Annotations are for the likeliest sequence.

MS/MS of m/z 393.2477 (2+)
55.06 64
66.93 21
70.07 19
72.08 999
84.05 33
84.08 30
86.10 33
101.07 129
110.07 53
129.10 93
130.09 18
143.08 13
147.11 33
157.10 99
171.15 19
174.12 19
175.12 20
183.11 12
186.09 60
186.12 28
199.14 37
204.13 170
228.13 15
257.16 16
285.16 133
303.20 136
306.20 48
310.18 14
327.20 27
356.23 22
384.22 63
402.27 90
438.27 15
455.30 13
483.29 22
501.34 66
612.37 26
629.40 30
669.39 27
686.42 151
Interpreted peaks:
mz,ion
147.11,y1+
204.13,y2+
303.20,y3+
402.27,y4+
501.34,y5+
629.40,y6+
686.42,y7+
157.10,b2+
285.16,b3+
384.22,b4+
483.29,b5+
130.09,y1-NH3+
186.12,y2-H2O+
612.37,y6-NH3+
669.39,y7-NH3+
129.10,a2+
257.16,a3+
356.23,a4+
455.30,a5+
171.15,int VV-CO
186.09,int GQ
199.14,int VV
228.13,int QV
327.20,int QVV
72.08,imm. V
84.05,imm. Q-NH3
84.08,imm. K-NH3
101.07,imm. Q
Call: VGQVVVGK
Conf.: 0.99
PTMs: none
Theoretical neutral mass: 784.4807 Da
Precursor error: +0.2 ppm
Cleavages seen: 7 of 7
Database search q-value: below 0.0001
Protein match: Ribosomal protein S1 family protein (MXAN_3559, Q1D6H1)
Protein positions: 440-447
Neutral mass: 784.481 Da
Residues the ladder does not order: none

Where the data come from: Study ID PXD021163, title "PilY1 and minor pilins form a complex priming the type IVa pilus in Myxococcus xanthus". Organism of origin: Myxococcus xanthus DK 1622. Recorded for this sample: strain: DK1622 derivative. For digestion, trypsin was used. Data were collected on Q Exactive.